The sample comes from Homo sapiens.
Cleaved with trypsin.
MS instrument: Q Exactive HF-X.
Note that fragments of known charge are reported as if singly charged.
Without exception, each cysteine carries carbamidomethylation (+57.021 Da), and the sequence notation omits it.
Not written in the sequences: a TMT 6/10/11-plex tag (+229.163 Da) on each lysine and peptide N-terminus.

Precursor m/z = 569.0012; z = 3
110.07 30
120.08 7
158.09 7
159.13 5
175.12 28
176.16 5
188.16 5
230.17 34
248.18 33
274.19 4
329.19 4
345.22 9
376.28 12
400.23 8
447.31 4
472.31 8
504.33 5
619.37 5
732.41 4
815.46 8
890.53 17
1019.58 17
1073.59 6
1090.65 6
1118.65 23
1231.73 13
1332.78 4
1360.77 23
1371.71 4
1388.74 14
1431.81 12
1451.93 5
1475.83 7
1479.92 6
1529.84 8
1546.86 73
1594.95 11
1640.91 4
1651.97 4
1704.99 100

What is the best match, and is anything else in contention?
STKDEVIEAVR
Posterior probability: 0.99

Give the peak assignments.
{"y1+ +R": 175.12, "y2+ +V": 274.19, "y3+ +A": 345.22, "y7+": 815.46, "b4+": 890.53, "b5+ +E": 1019.58, "b6+ +V": 1118.65, "b7+ +I": 1231.73, "b8+ +E": 1360.77, "b9+ +A": 1431.81, "y1-NH3+": 158.09, "a6+": 1090.65, "a8+": 1332.78, "prec+": 1704.99, "intact tag": 230.17}

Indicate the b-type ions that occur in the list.
b4, b5, b6, b7, b8 and b9.

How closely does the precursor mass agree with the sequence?
The calculated m/z equals 569.0014; accordingly, the error equals -0.3 ppm.